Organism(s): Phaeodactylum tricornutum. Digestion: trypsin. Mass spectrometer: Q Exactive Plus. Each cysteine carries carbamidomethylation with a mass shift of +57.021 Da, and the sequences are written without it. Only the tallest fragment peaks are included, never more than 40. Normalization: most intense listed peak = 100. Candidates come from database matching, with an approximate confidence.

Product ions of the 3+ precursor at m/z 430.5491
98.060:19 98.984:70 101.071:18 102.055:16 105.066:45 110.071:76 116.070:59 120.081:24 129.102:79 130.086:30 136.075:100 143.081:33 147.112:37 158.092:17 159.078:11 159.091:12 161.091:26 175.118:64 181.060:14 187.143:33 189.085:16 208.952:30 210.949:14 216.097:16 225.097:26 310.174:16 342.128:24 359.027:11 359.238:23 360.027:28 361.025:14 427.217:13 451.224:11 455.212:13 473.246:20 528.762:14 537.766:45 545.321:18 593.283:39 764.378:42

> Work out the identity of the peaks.
175.118 (y1), 359.238 (y3), 545.321 (y4), 473.246 (y7^2), 537.766 (y8^2), 216.097 (b2), 158.092 (y1-NH3), 528.762 (y8-H2O^2), 593.283 (y9-NH3^2), 101.071 (imm Q), 102.055 (imm E), 159.091 (imm W)

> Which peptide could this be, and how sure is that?
SQEERDWALR
Chance of being right: 90%
Other candidates: none close

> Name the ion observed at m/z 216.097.
The signal at m/z 216.097 is annotated b2: the first 2 residues (SQ), charge 1+.